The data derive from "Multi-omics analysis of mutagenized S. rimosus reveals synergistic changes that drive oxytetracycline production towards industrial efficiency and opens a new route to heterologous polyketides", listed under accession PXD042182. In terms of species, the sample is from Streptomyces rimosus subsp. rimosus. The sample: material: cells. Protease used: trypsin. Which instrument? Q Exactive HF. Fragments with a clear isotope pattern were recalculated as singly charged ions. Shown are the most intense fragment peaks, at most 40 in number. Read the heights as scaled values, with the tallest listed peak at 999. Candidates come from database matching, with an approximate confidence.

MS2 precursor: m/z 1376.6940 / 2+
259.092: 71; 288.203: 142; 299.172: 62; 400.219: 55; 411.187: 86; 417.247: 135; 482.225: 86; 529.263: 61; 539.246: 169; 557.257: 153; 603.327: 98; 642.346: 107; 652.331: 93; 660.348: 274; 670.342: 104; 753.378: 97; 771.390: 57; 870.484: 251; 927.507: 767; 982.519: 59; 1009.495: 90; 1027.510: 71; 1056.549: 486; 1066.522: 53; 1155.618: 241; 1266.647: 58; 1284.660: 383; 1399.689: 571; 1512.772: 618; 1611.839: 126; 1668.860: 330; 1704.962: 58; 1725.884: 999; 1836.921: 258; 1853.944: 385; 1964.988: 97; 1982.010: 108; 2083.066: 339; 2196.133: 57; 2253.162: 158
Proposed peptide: EEIGAGITQQGGVIDEVEGPLGWELR, 99%
Precursor mass error: +0.7 ppm; Matched intensity: 99%; Cleavages seen: 20 of 25; Organism: Streptomyces rimosus; Observed mass: 2751.373 Da; Residues the ladder does not order: I3-A5, P20-L21, L25-R26
Peaks accounted for: 259.092 -> b2 | 288.203 -> y2 | 299.172 -> int IGAG | 400.219 -> y3-NH3 | 411.187 -> b4-H2O | 417.247 -> y3 | 482.225 -> b5-H2O | 529.263 -> a6 | 539.246 -> b6-H2O | 557.257 -> b6 | 603.327 -> y4 | 642.346 -> a7 | 652.331 -> b7-H2O | 660.348 -> y5 | 670.342 -> b7 | 753.378 -> b8-H2O | 771.390 -> b8 | 870.484 -> y7 | 927.507 -> y8 | 1009.495 -> b10-H2O | 1027.510 -> b10 | 1056.549 -> y9 | 1066.522 -> b11-H2O | 1155.618 -> y10 | 1266.647 -> y11-H2O | 1284.660 -> y11 | 1399.689 -> y12 | 1512.772 -> y13 | 1611.839 -> y14 | 1668.860 -> y15 | 1725.884 -> y16 | 1836.921 -> y17-NH3 | 1853.944 -> y17 | 1964.988 -> y18-NH3 | 1982.010 -> y18 | 2083.066 -> y19 | 2196.133 -> y20 | 2253.162 -> y21